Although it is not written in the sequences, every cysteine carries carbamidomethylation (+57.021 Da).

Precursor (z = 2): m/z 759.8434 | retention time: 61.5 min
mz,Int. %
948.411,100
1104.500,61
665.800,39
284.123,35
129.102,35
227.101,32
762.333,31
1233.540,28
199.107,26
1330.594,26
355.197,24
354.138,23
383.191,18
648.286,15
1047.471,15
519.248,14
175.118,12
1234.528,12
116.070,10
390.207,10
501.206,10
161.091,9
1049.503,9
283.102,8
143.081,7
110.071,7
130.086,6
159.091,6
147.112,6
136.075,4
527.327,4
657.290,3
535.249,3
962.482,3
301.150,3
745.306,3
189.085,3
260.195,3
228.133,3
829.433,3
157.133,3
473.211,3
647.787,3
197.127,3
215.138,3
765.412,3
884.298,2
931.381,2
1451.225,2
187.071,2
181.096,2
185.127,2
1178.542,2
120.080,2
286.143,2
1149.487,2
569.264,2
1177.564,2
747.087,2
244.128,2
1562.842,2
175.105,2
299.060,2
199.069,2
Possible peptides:
  STPEGVWNEESQR 99%
Mods: none
Chemical formula: C63H95N19O25
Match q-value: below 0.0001
Protein match: FCHO (MEDL_32047, A0A8S3SC50)
Location: 1322-1334
Taxon: Mytilus edulis
Order not shown by the fragments: S1-T2, S11-Q12
Peak identities:
| m/z | ion |
|---|---|
| 159.091 | W immonium |
| 161.091 | a2 |
| 175.118 | y1 |
| 181.096 | int TP-H2O |
| 187.071 | int EG |
| 189.085 | b2 |
| 199.107 | int TP |
| 227.101 | int PE |
| 284.123 | int PEG |
| 383.191 | int PEGV |
| 390.207 | y3 |
| 519.248 | y4 |
| 569.264 | int PEGVW |
| 648.286 | y5 |
| 657.290 | y11-NH3++ |
| 665.800 | y11++ |
| 745.306 | y6-NH3 |
| 762.333 | y6 |
| 931.381 | y7-NH3 |
| 948.411 | y7 |
| 1047.471 | y8 |
| 1104.500 | y9 |
| 1233.540 | y10 |
| 1330.594 | y11 |

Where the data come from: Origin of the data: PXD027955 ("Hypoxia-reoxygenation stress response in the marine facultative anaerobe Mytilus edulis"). Taxonomy: Mytilus edulis. The sample: material: digestive gland mitochondria; extract: phosphoprotein enrichment; treatment: normoxic control. Proteins were proteolysed with trypsin. The instrument was Q Exactive.